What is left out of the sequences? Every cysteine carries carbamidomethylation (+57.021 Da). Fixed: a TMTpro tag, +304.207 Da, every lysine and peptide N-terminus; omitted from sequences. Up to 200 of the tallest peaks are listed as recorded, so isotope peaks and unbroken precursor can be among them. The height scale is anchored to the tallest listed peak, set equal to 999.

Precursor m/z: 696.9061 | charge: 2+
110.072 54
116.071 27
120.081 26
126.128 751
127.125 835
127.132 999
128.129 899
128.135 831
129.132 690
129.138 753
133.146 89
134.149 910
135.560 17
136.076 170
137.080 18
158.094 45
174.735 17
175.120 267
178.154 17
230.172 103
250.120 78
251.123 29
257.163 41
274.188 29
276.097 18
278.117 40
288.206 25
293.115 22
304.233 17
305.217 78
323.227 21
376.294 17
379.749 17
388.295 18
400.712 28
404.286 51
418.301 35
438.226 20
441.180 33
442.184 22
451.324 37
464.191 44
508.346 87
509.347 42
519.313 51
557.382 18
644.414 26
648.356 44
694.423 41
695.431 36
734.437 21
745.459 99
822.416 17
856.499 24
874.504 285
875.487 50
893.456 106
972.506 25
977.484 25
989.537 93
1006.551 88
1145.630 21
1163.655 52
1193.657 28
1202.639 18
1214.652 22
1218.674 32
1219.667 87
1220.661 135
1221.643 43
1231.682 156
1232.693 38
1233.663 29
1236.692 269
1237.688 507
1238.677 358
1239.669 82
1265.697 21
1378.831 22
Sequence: VDETSGLIVR
P(correct): 0.99
Modified residues: only the fixed ones | Formula: C54[13C]7H106N14[15N]2O20 | Intensity explained: 72% | Cleavages seen: 9 of 9 | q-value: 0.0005 | Protein's organism: Mus musculus | Residues the ladder does not order: none
What each peak is:
- 175.12: y(1)
- 274.19: y(2)
- 557.38: y(5)
- 644.41: y(6)
- 745.46: y(7)
- 874.50: y(8)
- 989.54: y(9)
- 404.29: b(1)
- 519.31: b(2)
- 648.36: b(3)
- 893.46: b(6)
- 1006.55: b(7)
- 158.09: y(1)-NH3
- 257.16: y(2)-NH3
- 856.50: y(8)-H2O
- 972.51: y(9)-NH3
- 376.29: a(1)
- 305.22: tag ion
- 126.13: reporter
- 127.13: reporter
- 127.13: reporter
- 128.13: reporter
- 128.14: reporter
- 129.13: reporter
- 129.14: reporter
- 133.15: reporter
- 134.15: reporter

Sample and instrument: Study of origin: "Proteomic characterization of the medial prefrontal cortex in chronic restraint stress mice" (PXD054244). Material from Mus musculus was analysed. Conditions of this sample: material: medial prefrontal cortex. The digestion used trypsin. Spectra from Orbitrap Fusion Lumos.